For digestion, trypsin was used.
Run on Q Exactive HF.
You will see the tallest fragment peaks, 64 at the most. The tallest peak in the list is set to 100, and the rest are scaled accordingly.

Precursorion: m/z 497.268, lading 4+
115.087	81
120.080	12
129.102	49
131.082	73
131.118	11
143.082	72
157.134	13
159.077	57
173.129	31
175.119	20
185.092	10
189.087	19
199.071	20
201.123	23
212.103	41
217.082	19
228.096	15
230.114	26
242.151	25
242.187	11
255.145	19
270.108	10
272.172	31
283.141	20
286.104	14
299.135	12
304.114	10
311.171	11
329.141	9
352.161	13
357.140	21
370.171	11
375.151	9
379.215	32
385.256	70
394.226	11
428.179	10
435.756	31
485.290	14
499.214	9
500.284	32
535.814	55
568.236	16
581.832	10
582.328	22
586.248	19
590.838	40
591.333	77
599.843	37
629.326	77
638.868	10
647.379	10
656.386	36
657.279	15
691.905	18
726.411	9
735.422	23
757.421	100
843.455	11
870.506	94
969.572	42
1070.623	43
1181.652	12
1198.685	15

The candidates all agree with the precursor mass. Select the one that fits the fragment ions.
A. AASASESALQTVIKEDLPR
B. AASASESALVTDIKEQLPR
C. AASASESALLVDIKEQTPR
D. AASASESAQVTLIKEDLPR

Option A: AASASESALQTVIKEDLPR.

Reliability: very strong
Explained peaks: {"a2+": 115.09, "int AS-CO": 131.08, "b2+": 143.08, "int AS": 159.08, "int TV-CO": 173.13, "y1+": 175.12, "int SE-CO": 189.09, "int SE-H2O": 199.07, "int TV": 201.12, "b3-H2O+": 212.10, "int SE": 217.08, "b3+": 230.11, "int LQ": 242.15, "int IK": 242.19, "y2-NH3+": 255.15, "y2+": 272.17, "b4-H2O+": 283.14, "int SES-H2O": 286.10, "int SES": 304.11, "b5-H2O+": 370.17, "int SASE": 375.15, "y6++": 379.22, "y3+": 385.26, "y7++": 435.76, "y8++": 485.29, "b6-H2O+": 499.21, "y4+": 500.28, "y9++": 535.81, "b7-H2O+": 586.25, "y10-H2O++": 590.84, "y10-NH3++": 591.33, "y10++": 599.84, "y5+": 629.33, "y11-H2O++": 647.38, "y11++": 656.39, "b8-H2O+": 657.28, "y12++": 691.91, "y13-H2O++": 726.41, "y13++": 735.42, "y6+": 757.42, "y15++": 843.46, "y7+": 870.51, "y8+": 969.57, "y9+": 1070.62, "y10-NH3+": 1181.65, "y10+": 1198.69}